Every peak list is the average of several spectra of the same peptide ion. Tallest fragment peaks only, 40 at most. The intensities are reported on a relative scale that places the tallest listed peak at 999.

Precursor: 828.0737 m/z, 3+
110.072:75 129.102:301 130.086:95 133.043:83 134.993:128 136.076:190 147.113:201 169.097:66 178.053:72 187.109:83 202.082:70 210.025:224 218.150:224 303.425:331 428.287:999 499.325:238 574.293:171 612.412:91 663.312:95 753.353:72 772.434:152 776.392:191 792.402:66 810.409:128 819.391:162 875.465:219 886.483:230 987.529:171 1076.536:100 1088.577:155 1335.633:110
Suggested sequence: KYAGQDIVSNASC[+57.0215]TTNC[+57.0215]LAPLAK (very strong, 99%)
Molecular formula: C104H172N30O36S2
Bond coverage: 14 of 22
Protein: Glyceraldehyde-3-phosphate dehydrogenase A (gapA, P0A9B2)
Order taken from the database: K1-D6, S9-N10, S12-C13, P20-L21
What each peak is:
129.10	y1-18
130.09	y1-17
133.04	C(cam) immonium
136.08	Y immonium
147.11	y1
169.10	int(AP)
187.11	int(VS)
202.08	int(SN)
218.15	y2
428.29	y4
499.33	y5
574.29	b11^2
612.41	y6
663.31	b6
772.43	y7
776.39	b7
875.47	b8
886.48	y8
987.53	y9
1076.54	b10
1088.58	y10
1335.63	y12

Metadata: Organism(s): Escherichia coli. Fragmentation: HCD.